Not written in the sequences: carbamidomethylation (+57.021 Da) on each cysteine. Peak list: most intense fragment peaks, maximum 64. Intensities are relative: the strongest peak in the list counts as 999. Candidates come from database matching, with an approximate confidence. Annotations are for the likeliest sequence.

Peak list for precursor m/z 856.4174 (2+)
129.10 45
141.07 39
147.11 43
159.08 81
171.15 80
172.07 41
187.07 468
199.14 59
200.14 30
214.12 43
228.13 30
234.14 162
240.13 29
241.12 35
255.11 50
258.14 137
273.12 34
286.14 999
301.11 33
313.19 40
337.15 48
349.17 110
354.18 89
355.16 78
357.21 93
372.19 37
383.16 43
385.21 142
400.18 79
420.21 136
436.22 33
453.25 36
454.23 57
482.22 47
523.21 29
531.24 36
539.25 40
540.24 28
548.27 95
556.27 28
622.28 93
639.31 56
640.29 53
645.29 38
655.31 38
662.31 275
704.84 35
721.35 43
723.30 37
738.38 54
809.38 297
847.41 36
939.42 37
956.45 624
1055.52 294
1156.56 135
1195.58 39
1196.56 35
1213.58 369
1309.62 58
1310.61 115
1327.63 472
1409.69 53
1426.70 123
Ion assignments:
147.11: y1
234.14: y2
349.17: y3
420.21: y4
548.27: y5
662.31: y6
809.38: y7
956.45: y8
1055.52: y9
1156.56: y10
1213.58: y11
1327.63: y12
1426.70: y13
187.07: b2
286.14: b3
385.21: b4
556.27: b6
129.10: y1-H2O
531.24: y5-NH3
645.29: y6-NH3
939.42: y8-NH3
1195.58: y11-H2O
1196.56: y11-NH3
1309.62: y12-H2O
1310.61: y12-NH3
655.31: y12-H2O 2+
704.84: y13-H2O 2+
482.22: b5-NH3
539.25: b6-NH3
639.31: b7-H2O
640.29: b7-NH3
738.38: b8-H2O
159.08: a2
258.14: a3
357.21: a4
847.41: precursor-H2O 2+
171.15: internal-VV-CO
172.07: internal-NG
199.14: internal-VV
214.12: internal-VN
255.11: internal-NGT-H2O
273.12: internal-NGT
313.19: internal-VVN
372.19: internal-VNGT
Leading candidate: GEVVNGTVFFNQADSK
Est. probability: 99%
Could also be: none close
Formula: C75H114N20O26 | Monoisotopic mass: 1710.8213 Da | Precursor error: -0.6 ppm | Matched intensity: 87% | Bond coverage: 14 of 15 | Source protein: Superoxide dismutase [Cu-Zn] (PSYICH_LOCUS7006, A0A9P0CWJ3) | Organism: Psylliodes chrysocephalus

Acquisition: The sample was obtained from Psylliodes chrysocephalus. Recorded for this sample: material: whole body, adult females (pool of 4). The digesting enzyme was trypsin. Mass spectrometer: Q Exactive. Fragmentation method: HCD.